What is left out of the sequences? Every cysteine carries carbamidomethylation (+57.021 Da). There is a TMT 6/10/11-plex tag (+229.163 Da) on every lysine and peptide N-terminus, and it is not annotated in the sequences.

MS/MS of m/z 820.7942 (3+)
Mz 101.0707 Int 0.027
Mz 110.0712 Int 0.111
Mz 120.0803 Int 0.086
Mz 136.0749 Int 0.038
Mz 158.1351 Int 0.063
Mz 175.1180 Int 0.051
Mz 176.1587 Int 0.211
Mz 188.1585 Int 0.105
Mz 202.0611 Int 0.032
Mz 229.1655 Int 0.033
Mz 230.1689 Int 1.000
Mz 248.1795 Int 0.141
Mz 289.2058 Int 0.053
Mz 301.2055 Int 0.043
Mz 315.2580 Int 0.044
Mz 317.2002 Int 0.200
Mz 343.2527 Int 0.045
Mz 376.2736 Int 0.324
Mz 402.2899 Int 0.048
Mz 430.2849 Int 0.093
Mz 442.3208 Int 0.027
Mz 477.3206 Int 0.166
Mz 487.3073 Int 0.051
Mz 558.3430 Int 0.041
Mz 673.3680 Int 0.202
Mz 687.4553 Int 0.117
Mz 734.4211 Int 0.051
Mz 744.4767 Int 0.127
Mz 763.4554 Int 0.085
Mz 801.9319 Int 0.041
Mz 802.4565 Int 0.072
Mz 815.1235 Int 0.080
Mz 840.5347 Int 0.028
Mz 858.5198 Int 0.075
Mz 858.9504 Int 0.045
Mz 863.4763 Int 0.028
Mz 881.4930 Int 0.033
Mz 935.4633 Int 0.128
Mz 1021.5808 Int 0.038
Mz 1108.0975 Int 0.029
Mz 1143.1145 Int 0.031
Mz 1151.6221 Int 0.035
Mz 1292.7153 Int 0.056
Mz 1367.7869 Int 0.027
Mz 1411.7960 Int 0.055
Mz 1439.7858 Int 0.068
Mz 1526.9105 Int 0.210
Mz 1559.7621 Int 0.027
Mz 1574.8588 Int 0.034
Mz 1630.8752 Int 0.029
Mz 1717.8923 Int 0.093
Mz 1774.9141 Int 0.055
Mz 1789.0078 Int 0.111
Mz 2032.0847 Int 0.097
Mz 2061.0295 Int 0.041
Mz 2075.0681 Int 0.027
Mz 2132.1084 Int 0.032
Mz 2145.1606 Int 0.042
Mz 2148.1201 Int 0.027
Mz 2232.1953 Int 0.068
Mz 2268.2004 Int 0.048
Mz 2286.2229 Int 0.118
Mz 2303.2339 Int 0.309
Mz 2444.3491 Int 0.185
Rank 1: SIGADFDKFYNGPLTK
How sure: 0.99
Next best: n/a
Modified residues: only the fixed ones
Mass error: -2.5 ppm
Bonds covered: 13 of 15
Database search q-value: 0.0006
Protein: Uncharacterized protein (NEMVEDRAFT_v1g243369, A7S7F4)
Position in protein: 96-111
Organism: Nematostella vectensis
Neutral mass: 2459.361 Da
Ions assigned: 376.2736 -> y1, 477.3206 -> y2, 687.4553 -> y4, 744.4767 -> y5, 858.5198 -> y6, 1021.5808 -> y7, 763.4554 -> y9 2+, 317.2002 -> b1, 430.2849 -> b2, 487.3073 -> b3, 558.3430 -> b4, 673.3680 -> b5, 935.4633 -> b7, 1292.7153 -> b8, 1439.7858 -> b9, 801.9319 -> b10 2+, 858.9504 -> b11 2+, 1151.6221 -> y8-NH3, 289.2058 -> a1, 402.2899 -> a2, 1411.7960 -> a9, 815.1235 -> precursor-NH3 3+, 120.0803 -> imm F, 136.0749 -> imm Y, 230.1689 -> whole tag

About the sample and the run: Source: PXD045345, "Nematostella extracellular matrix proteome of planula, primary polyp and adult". The origin of the sample is Nematostella vectensis. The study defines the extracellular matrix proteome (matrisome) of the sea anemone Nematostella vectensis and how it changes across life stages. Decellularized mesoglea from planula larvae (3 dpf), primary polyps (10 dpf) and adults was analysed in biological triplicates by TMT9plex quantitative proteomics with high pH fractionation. Sample details: material: decellularized mesoglea (extracellular matrix). Peptides were produced with trypsin as the protease. Run on Q Exactive.